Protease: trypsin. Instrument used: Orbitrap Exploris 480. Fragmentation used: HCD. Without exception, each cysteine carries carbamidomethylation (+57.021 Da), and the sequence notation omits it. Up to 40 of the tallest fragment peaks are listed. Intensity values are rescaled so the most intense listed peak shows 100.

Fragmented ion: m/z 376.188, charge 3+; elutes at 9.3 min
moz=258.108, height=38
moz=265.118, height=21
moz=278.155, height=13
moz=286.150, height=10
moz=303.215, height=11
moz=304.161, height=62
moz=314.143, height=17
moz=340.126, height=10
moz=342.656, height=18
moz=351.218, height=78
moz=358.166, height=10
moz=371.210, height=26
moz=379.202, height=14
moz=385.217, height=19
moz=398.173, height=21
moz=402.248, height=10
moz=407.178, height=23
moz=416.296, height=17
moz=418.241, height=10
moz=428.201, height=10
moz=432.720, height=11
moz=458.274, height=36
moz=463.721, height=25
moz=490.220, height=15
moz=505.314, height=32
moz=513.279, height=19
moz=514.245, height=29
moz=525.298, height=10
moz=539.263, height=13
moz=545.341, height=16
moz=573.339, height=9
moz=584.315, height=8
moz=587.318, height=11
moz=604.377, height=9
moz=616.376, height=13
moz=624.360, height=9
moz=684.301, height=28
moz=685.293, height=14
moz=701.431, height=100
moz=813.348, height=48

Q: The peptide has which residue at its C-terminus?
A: It is arginine (R).

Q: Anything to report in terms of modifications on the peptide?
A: No, none to report.

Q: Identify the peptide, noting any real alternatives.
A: VTQLHEDER
Confidence: good, 95%

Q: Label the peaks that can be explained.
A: y2-H2O 286.15; y2 304.16; y7²⁺ 463.72; y8²⁺ 514.25; y5 685.29

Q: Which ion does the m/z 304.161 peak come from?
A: You are looking at y2 at m/z 304.161, which corresponds to the last 2 residues (ER), charge 1+.

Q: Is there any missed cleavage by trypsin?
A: No missed cleavages.

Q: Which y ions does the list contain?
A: y2, y5, y7 and y8.

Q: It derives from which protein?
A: Molybdopterin oxidoreductase (BHS09_30415, A0AAE6G4P6), residues 1016 to 1024; the same sequence is also encoded elsewhere (other genes: 1).